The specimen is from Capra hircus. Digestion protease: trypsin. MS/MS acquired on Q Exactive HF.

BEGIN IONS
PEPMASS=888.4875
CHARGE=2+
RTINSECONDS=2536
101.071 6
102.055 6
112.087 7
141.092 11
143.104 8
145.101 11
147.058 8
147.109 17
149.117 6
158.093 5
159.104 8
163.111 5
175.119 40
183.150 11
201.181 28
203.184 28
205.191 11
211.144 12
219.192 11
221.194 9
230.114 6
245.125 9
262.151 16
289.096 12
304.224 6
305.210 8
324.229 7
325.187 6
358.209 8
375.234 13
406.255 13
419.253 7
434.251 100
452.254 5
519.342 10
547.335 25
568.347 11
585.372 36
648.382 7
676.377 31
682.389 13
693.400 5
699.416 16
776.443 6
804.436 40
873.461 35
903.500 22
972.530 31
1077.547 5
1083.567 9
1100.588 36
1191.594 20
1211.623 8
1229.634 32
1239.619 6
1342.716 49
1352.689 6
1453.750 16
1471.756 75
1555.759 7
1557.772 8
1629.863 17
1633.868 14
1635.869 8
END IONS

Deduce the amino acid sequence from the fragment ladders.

For precursor m/z 888.4875 and charge 2+: neutral mass 1774.960 Da.

Series: y; read from: C-terminus; start: water plus a proton (19.018):
y1 175.119: +156.101 = R
y2 262.151: +87.032 = S
y3 375.234: +113.083 = L/I
y5 585.372: +210.138 = maybe L/I + P; order not shown
y6 699.416: +114.044 = N
y? 873.461: +174.045 = possibly S + S
y? 972.530: +99.069 = V
y? 1100.588: +128.058 = Q
y? 1229.634: +129.046 = E
y? 1342.716: +113.082 = L/I
Delta (MH+ - last y): 433.25 = E with the terminal +304.21

Here is the b series, read from the N-terminus and starting from a proton (1.007):
b1 434.251: +433.244 = E with the terminal +304.21
b2 547.335: +113.084 = L/I
b3 676.377: +129.042 = E
b4 804.436: +128.059 = Q
b5 903.500: +99.064 = V
b? 1077.547: +174.047 = possibly S + S
b? 1191.594: +114.047 = N

That gives (itraq8)-ELEQV[gap 174.047]N[gap 210.138]LSR; these steps do not settle the rest. L is written for L/I.

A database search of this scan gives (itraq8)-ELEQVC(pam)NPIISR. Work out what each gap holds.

- C(pam): calculated 174.046, observed 174.047
- PI: calculated 210.137, observed 210.138
Whole peptide: calculated 1774.955 Da, measured 1774.960.

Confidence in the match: 90%
Annotated peaks: 175.119 -> y1, 262.151 -> y2, 375.234 -> y3, 585.372 -> y5, 699.416 -> y6, 873.461 -> y7, 972.530 -> y8, 1100.588 -> y9, 1229.634 -> y10, 1342.716 -> y11, 434.251 -> b1, 547.335 -> b2, 676.377 -> b3, 804.436 -> b4, 903.500 -> b5, 1077.547 -> b6, 1191.594 -> b7, 158.093 -> y1-NH3, 245.125 -> y2-NH3, 358.209 -> y3-NH3, 568.347 -> y5-NH3, 682.389 -> y6-NH3, 1083.567 -> y9-NH3, 1211.623 -> y10-H2O, 406.255 -> a1, 519.342 -> a2, 648.382 -> a3, 776.443 -> a4, 183.150 -> internal PI-CO, 211.144 -> internal PI, 289.096 -> internal C(pam)N, 324.229 -> internal PII, 325.187 -> internal NPI, 101.071 -> imm. Q, 102.055 -> imm. E, 112.087 -> imm. R-NH3, 305.210 -> tag ion